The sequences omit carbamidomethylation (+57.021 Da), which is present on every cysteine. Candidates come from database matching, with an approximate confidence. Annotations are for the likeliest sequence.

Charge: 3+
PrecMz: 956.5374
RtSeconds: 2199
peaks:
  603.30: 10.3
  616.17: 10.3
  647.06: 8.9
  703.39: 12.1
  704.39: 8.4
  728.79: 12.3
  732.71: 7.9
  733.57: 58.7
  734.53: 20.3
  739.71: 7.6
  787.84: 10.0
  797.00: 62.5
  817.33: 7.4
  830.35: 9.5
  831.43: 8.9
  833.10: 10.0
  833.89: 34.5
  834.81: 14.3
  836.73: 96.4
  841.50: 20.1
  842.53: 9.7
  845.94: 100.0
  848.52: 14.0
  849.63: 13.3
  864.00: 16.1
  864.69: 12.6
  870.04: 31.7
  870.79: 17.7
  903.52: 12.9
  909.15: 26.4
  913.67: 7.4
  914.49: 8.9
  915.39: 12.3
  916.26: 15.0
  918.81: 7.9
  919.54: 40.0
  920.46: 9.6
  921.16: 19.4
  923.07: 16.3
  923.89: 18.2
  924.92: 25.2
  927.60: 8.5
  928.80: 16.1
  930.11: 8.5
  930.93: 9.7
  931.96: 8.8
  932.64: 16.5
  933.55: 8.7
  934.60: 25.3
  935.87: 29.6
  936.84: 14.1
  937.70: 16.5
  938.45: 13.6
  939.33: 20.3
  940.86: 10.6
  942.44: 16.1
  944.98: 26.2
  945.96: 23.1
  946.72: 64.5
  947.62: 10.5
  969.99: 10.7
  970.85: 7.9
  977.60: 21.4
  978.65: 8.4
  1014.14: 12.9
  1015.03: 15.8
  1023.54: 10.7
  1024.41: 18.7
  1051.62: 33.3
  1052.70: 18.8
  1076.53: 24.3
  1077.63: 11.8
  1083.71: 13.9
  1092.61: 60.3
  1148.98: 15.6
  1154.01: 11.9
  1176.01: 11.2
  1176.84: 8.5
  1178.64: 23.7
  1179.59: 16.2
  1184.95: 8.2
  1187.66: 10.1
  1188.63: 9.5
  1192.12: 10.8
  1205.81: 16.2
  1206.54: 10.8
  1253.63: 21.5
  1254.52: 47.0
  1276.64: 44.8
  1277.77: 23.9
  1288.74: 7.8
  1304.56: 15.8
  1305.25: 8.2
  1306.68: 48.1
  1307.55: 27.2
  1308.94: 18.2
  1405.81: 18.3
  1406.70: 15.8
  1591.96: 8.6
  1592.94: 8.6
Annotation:
732.71: b(12) 2+
841.50: y(7)
842.53: y(7) iso1
845.94: y(14) 2+
870.04: y(22) 3+
909.15: b(15) 2+
918.81: y(23) 3+
1014.14: b(17) 2+
1023.54: y(17) 2+
1051.62: y(9)
1052.70: y(9) iso1
1178.64: b(10)
1253.63: y(21) 2+
1276.64: y(11)
1277.77: y(11) iso1
1591.96: b(13)
1592.94: b(13) iso1
Match: IFTPLLHKIDREKPQPIPYVYGSR, 90%
Error: +1.6 ppm
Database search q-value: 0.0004
Taxon: Mus musculus
Measured neutral mass: 2866.590 Da
Residues the ladder does not order: P4-H7, K8-D10, R11-E12, P14-Q15, P16-I17, P18-R24

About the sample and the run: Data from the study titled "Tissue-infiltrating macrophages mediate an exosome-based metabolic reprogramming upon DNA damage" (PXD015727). Sample species: Mus musculus. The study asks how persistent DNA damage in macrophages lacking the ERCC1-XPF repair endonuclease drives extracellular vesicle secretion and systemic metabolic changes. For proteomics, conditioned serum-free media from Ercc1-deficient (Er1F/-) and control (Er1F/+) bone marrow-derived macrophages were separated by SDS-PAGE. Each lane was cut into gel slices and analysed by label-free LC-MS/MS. Recorded for this sample: run type: fraction series; material: bone marrow-derived macrophage conditioned medium; medium: serum-free medium; time: 24 hours culture; extract: SDS-PAGE gel slices, in-gel trypsin digest. Digestion was done with trypsin. Analysis was carried out on LTQ Orbitrap. Fragments were measured at unit resolution, so match them within 0.5 m/z.